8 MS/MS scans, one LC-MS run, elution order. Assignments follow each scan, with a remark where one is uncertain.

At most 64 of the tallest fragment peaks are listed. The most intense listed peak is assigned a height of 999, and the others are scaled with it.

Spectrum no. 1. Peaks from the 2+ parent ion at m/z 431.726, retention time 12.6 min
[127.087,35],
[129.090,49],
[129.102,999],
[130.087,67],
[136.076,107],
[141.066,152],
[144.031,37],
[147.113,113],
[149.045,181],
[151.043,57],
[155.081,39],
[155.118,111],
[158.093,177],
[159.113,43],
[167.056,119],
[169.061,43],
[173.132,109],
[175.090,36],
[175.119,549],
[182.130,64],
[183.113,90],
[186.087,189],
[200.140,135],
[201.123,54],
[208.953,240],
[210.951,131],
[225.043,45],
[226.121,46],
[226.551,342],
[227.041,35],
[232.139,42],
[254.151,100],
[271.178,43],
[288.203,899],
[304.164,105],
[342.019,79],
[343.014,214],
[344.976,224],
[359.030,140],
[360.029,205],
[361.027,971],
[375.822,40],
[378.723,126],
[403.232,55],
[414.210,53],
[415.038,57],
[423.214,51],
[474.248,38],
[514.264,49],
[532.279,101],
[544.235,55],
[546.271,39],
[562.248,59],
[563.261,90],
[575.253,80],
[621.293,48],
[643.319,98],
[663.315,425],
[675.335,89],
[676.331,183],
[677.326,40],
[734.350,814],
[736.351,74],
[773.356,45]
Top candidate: KAMEDLR
Estimated probability: 0.98
Matched intensity: 35%
Residues the ladder does not order: none
Explained peaks: y2 288.203, y6 734.350, y1 175.119, y5 663.315, y1-NH3 158.093, b2 200.140, y4 532.279, b2-NH3 183.113, b5 575.253, b2-H2O 182.130, y3 403.232, precursor-NH3^2 423.214, y4-H2O 514.264, y2-NH3 271.178

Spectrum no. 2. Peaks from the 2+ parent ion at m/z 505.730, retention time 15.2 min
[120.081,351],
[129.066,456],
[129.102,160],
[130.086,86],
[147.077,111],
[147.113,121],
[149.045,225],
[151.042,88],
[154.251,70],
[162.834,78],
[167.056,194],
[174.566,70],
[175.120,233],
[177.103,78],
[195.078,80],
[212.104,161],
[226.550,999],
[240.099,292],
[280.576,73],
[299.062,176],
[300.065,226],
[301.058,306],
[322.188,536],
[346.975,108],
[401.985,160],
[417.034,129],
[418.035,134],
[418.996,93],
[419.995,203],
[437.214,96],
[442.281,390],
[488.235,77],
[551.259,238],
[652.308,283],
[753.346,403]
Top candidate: EQTTNDFR
Estimated probability: 0.98
Matched intensity: 27%
Residues the ladder does not order: E1-T3
Explained peaks: y2 322.188, imm F 120.081, b2-H2O 240.099, y5 652.308, y4 551.259, y1 175.120, y3 437.214

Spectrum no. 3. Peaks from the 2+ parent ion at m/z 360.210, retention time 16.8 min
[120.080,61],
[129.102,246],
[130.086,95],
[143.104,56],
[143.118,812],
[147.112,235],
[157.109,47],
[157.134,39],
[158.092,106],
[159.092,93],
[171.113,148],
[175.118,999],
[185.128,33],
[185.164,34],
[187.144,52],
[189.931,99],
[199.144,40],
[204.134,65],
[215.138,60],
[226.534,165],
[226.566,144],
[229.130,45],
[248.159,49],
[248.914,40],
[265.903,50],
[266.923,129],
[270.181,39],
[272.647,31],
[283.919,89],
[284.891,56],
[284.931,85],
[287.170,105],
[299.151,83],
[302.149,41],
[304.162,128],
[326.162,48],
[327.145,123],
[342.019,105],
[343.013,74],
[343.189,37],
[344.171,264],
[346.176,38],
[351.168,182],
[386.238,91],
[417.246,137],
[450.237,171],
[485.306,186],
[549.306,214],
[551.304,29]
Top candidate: GIVVM[Oxidation]GK
Estimated probability: 0.85
Matched intensity: 41%
Residues the ladder does not order: G1-I2
Explained peaks: a2 143.118, y1-H2O 129.102, y1 147.112, y5 549.306, y5-CH4SO 485.306, y3 351.168, y4 450.237, b2 171.113, y3-CH4SO 287.170, y1-NH3 130.086, y4-CH4SO 386.238, y2 204.134, b3 270.181

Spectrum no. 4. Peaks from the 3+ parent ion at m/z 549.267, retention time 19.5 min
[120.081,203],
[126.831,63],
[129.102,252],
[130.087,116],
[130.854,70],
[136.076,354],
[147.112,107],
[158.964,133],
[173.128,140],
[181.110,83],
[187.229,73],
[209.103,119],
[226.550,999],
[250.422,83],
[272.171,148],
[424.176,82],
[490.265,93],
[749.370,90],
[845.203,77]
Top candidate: unknown

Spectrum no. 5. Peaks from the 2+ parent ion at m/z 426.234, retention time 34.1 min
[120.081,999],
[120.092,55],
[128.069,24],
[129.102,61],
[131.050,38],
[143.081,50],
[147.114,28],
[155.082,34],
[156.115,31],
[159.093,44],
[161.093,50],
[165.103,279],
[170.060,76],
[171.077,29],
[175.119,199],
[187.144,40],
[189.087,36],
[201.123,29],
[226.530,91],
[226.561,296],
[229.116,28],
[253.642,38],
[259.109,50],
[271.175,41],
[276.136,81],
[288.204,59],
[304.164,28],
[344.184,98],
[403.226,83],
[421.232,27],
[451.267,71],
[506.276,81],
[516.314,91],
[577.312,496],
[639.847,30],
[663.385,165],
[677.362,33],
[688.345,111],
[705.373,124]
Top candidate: STFLVER
Estimated probability: 0.85
Matched intensity: 42%
Residues the ladder does not order: S1-T2
Explained peaks: imm F 120.081, y1 175.119, y5 663.385, y4 516.314, y3 403.226, a2 161.093, b2 189.087, b6 677.362, int VE-CO 201.123, b2-H2O 171.077, int VE 229.116, y2 304.164

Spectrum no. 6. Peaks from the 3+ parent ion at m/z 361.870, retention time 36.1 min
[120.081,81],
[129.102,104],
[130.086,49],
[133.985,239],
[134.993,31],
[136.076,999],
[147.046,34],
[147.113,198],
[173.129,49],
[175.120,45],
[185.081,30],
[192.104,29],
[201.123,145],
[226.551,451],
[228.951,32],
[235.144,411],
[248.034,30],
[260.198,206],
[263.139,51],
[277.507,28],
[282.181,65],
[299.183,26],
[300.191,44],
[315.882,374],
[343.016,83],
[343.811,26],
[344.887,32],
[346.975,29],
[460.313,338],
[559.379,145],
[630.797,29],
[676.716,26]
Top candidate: none found

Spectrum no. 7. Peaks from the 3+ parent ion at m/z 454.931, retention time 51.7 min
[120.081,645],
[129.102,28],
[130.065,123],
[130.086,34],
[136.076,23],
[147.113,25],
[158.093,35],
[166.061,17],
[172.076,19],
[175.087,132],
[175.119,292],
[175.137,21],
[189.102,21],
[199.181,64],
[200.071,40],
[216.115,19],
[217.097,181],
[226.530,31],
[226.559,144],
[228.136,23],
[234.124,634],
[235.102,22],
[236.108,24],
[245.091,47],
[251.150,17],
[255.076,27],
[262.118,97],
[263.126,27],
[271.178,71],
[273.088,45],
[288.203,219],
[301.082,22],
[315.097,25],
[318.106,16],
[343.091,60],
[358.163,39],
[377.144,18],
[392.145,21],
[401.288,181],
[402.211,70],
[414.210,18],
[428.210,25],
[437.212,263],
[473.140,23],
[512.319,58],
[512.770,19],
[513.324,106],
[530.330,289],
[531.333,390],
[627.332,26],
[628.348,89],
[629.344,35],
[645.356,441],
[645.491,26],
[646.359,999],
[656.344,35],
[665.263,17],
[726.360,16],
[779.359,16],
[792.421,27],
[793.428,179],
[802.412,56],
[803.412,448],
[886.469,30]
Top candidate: not identified
A peptide near this m/z would explain some peaks: NFDEILR (2+, m/z 453.74): y1 175.119, b2 262.118, y2 288.203, b3 377.144, y3 401.288, y4 530.330, y5 645.356, y6 792.421

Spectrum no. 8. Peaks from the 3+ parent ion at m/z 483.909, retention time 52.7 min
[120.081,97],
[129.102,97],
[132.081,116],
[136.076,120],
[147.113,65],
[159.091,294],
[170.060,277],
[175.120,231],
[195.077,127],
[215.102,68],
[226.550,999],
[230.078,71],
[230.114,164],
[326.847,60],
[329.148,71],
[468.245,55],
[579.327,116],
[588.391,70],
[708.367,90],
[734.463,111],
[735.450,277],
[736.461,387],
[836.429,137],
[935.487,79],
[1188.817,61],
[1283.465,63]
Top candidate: WNDVVQEFEKR
Estimated probability: 0.95
Matched intensity: 27%
From protein: Galactokinase (FOMPIDRAFT_1021304, S8FWH7)
Residues the ladder does not order: W1-V4, F8-K10
Explained peaks: imm W 159.091, y1 175.120, y6 836.429, y4 579.327, imm F 120.081, y5 708.367, y7 935.487, int NDV 329.148, y7^2 468.245

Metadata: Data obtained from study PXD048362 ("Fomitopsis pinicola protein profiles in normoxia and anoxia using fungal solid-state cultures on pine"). Species sampled: Fomitopsis pinicola. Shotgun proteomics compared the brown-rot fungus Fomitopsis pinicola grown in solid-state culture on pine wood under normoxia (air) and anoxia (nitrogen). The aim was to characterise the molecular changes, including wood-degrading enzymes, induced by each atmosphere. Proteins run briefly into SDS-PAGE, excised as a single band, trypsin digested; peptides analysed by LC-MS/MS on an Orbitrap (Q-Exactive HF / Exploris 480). The digest was prepared with trypsin. Instrument = Orbitrap Exploris 480.